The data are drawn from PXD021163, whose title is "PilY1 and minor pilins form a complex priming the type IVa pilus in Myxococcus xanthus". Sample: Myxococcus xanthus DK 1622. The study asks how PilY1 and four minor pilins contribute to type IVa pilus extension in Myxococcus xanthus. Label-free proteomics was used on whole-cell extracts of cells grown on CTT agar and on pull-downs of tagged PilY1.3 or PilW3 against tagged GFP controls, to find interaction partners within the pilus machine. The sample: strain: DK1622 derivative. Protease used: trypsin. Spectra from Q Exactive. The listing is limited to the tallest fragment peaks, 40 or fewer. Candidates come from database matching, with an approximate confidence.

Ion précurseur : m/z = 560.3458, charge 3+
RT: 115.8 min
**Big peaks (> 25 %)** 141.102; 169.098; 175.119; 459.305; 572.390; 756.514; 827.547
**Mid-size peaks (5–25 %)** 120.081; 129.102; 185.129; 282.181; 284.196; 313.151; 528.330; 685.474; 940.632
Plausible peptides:
1. GSPAIVVDLAALLGVKR | high, 99%
Calculated monoisotopic mass: 1678.0141 Da
Precursor mass error: +0.9 ppm
Intensity explained: 94%
Bonds covered: 9 of 16
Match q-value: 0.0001
Protein match: CheW4A (cheW4A, Q8KQ65)
Precursor neutral mass: 1678.016 Da
Order not fixed by the main ion series: G1-A4, I5-V7, G14-K16
What each peak is: int PA-CO (141.102) | int PA (169.098) | y1 (175.119) | int AI (185.129) | int PAI (282.181) | int AIV (284.196) | b4 (313.151) | y4 (459.305) | y10^2 (528.330) | y5 (572.390) | y6 (685.474) | y7 (756.514) | y8 (827.547) | y9 (940.632)